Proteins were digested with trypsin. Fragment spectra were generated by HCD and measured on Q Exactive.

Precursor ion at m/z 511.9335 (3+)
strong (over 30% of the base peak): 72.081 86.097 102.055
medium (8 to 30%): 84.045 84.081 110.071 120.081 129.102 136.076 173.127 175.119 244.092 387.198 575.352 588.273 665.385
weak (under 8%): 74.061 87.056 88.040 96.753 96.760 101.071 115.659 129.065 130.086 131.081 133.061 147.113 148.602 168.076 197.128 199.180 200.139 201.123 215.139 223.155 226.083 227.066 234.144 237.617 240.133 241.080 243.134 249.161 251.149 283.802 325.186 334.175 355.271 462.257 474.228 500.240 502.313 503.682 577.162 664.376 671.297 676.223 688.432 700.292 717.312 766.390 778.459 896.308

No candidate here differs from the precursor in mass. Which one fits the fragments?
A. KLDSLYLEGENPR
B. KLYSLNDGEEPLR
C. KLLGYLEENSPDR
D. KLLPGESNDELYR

C fits best. Matched b and y ions by option: 1 for A, 1 for B, 9 for C and 2 for D.

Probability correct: 99%
Labelled peaks:
- 175.12: y1
- 387.20: y3
- 474.23: y4
- 237.62: y4(2+)
- 588.27: y5
- 717.31: y6
- 355.27: b3
- 575.35: b5
- 688.43: b6
- 700.29: y6-NH3
- 334.18: internal LGY
- 84.05: immonium E-H2O
- 84.08: immonium K-NH3
- 86.10: immonium L/I
- 87.06: immonium N
- 88.04: immonium D
- 102.06: immonium E
- 136.08: immonium Y